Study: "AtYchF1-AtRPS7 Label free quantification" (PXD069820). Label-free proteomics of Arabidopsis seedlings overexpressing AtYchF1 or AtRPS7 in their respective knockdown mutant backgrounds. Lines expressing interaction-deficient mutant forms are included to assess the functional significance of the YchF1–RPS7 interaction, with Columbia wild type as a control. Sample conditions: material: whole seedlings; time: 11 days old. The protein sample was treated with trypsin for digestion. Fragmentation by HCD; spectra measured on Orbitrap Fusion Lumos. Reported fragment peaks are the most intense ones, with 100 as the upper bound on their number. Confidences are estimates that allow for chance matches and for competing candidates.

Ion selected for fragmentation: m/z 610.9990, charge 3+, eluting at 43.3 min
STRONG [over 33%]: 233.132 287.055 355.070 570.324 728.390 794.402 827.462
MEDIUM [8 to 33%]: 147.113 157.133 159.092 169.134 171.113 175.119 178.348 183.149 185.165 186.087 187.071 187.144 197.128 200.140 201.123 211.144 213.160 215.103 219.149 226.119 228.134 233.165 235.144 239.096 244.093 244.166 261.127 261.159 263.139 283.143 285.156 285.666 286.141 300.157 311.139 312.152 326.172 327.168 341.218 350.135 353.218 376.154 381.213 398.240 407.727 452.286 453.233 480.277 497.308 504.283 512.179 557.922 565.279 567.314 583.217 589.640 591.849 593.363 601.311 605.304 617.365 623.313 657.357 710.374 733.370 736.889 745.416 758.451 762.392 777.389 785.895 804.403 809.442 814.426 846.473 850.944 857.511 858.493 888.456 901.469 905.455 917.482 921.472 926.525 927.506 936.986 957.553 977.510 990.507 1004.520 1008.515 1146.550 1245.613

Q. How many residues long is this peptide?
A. Length: 17 residues.

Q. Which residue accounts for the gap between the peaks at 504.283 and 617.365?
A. With a residue mass of 113.084, leucine or isoleucine (L/I) matches the gap of 113.082.

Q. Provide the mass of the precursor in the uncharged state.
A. The value is 1829.975 Da, the product of (m/z − 1.00728) and 3.

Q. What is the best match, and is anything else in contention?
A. DKFLLQC[Carbamidomethyl]VVASPGATPK [confident, 99%]

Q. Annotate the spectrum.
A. 147.113 -> y(1), 226.119 -> b(2)-H2O, 228.134 -> y(5)-H2O^2+, 244.166 -> y(2), 285.666 -> y(6)^2+, 327.168 -> int PGAT, 398.240 -> y(4)-H2O, 453.233 -> b(7)^2+, 504.283 -> b(4), 570.324 -> y(6), 617.365 -> b(5), 657.357 -> y(7), 710.374 -> y(8)-H2O, 728.390 -> y(8), 745.416 -> b(6), 785.895 -> b(15)-NH3^2+, 794.402 -> b(15)^2+, 809.442 -> y(9)-H2O, 827.462 -> y(9), 858.493 -> y(16)^2+, 905.455 -> b(7), 926.525 -> y(10), 1004.520 -> b(8)

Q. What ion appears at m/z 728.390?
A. The peak at m/z 728.390 is y(8): the last 8 residues (ASPGATPK), charge 1+.

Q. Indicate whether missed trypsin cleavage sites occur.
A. Count: 1. Location: after K2.

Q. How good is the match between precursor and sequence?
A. Calculated m/z 610.9976 implies an error of +2.3 ppm.

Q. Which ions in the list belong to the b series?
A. b4, b5, b6, b7, b8 and b15.